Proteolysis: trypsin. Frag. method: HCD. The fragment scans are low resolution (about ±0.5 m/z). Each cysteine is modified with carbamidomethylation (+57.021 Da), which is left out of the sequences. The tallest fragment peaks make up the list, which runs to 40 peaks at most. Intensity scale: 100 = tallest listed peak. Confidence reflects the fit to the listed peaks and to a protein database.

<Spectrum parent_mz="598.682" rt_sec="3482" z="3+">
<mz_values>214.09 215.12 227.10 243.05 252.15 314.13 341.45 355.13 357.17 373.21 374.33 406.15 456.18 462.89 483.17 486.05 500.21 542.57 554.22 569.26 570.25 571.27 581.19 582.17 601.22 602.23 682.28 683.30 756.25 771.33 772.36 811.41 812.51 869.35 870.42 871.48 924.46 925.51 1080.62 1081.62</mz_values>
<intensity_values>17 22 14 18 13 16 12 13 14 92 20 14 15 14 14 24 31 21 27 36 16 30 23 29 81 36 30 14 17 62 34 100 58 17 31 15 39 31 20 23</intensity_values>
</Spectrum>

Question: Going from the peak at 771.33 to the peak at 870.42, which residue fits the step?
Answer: The gap amounts to 99.09; the matching residue is valine (V) at residue mass 99.07.

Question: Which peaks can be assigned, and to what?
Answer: [(373.21, "y3 +PEK"), (601.22, "y5 +PM"), (771.33, "y7 +GI"), (870.42, "y8 +V"), (456.18, "b4"), (569.26, "b5 +L"), (682.28, "b6 +L"), (811.41, "b7 +E"), (406.15, "b7(2+)"), (924.46, "b8 +L"), (462.89, "b8(2+)"), (1080.62, "b10 +VG"), (355.13, "y3-18"), (483.17, "y9-18(2+)"), (374.33, "y3 isotope"), (570.25, "b5 isotope"), (602.23, "y5 isotope"), (683.30, "b6 isotope"), (772.36, "y7 isotope"), (812.51, "b7 isotope"), (871.48, "y8 isotope")]

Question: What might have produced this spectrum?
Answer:
1) RAVELLELVGIPMPEK (prob. 0.90)

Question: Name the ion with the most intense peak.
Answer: Identity of m/z 811.41: b7 - the first 7 residues (RAVELLE), charge 1+.